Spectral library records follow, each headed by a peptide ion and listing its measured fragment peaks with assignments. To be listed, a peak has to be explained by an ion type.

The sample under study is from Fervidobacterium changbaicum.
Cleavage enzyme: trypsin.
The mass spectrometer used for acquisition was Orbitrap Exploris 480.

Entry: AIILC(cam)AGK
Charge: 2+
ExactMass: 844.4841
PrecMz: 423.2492
mz_values: [129.10, 130.09, 133.04, 147.11, 157.13, 185.13, 187.11, 199.18, 204.08, 204.13, 227.18, 232.07, 274.12, 275.17, 289.10, 298.21, 345.16, 387.20, 402.18, 417.19, 418.17, 435.20, 548.29, 661.37, 774.45]
intensity_values: [138, 39, 94, 63, 999, 336, 75, 120, 21, 109, 67, 37, 30, 173, 53, 30, 36, 75, 27, 26, 29, 326, 375, 440, 12]
label: ["y1-H2O+", "y1-NH3+", "immonium C(cam)", "y1+", "a2+", "b2+", "y2-NH3+", "int II-CO", "int C(cam)A-CO", "y2+", "int II", "int C(cam)A", "int LC(cam)", "y3+", "int C(cam)AG", "b3+", "int LC(cam)A", "int ILC(cam)", "int LC(cam)AG", "y4-H2O+", "y4-NH3+", "y4+", "y5+", "y6+", "y7+"]
Confidence in the match: 99%

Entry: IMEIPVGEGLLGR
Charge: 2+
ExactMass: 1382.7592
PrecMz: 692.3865
mz_values: [169.13, 175.12, 183.15, 197.13, 211.14, 215.14, 217.14, 243.13, 245.13, 261.09, 346.18, 374.17, 449.26, 487.26, 515.33, 644.37, 701.40, 800.46, 879.50, 880.49, 897.51, 1010.61, 1121.64, 1122.62, 1139.64]
intensity_values: [158, 49, 28, 62, 22, 35, 325, 24, 301, 79, 28, 396, 110, 14, 53, 21, 100, 58, 25, 38, 999, 69, 18, 17, 121]
label: ["int PV-CO", "y1+", "int IP-CO", "int PV", "int IP", "int EI-CO", "a2+", "int EI", "b2+", "int ME", "a3+", "b3+", "y9++", "b4+", "y5+", "y6+", "y7+", "y8+", "y9-H2O+", "y9-NH3+", "y9+", "y10+", "y11-H2O+", "y11-NH3+", "y11+"]
Confidence in the match: 99%